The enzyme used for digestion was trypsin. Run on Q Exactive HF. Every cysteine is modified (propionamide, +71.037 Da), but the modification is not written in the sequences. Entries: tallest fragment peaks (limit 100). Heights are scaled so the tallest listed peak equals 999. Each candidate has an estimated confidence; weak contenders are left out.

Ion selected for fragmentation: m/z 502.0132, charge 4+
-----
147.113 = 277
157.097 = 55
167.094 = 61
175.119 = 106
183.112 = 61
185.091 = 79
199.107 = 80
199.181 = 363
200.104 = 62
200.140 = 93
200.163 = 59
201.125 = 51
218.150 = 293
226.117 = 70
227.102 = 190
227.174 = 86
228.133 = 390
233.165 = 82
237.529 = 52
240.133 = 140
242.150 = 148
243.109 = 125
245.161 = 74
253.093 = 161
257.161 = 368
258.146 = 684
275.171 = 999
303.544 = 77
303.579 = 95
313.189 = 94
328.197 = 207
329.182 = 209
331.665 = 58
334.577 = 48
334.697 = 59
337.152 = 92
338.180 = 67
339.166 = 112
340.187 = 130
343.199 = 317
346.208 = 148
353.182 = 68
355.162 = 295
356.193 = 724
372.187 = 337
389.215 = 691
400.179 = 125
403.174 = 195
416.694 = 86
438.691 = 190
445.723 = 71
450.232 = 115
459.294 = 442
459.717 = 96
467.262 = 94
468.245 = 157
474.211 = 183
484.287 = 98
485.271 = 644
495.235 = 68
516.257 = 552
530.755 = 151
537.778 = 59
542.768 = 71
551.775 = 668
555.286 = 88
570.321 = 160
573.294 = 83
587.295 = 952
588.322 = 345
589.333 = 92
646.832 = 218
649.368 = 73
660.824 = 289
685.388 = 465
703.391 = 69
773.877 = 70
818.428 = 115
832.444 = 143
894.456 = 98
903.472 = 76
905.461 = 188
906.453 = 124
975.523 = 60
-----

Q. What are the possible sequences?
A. LIDHMVQGHAAFPELQAK, probability 99%

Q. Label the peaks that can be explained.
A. y(1) 147.113, y(2) 218.150, y(3) 346.208, y(4) 459.294, y(6) 685.388, y(6)(2+) 343.199, y(7) 832.444, y(15)(3+) 555.286, b(2) 227.174, b(4)(2+) 240.133, b(8) 894.456, b(9)(2+) 516.257, b(10)(2+) 551.775, b(11)(2+) 587.295, b(12)(2+) 660.824, b(14)(2+) 773.877, y(2)-H2O 200.140, y(2)-NH3 201.125, y(3)-H2O 328.197, y(3)-NH3 329.182, y(5)-H2O 570.321, b(10)-H2O(2+) 542.768, a(2) 199.181, int LQA 313.189, int PEL 340.187, int PELQ 468.245

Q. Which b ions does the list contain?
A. b2, b4, b8, b9, b10, b11, b12 and b14.

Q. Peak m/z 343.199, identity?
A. It is y(6)(2+) at m/z 343.199: the last 6 residues (PELQAK), charge 2+.

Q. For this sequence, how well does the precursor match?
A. The error is -0.7 ppm, given a calculated m/z of 502.0136.

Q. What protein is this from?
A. FGGY carbohydrate kinase domain-containing protein (FGGY, A0AAA9TQQ4), residues 336 to 353.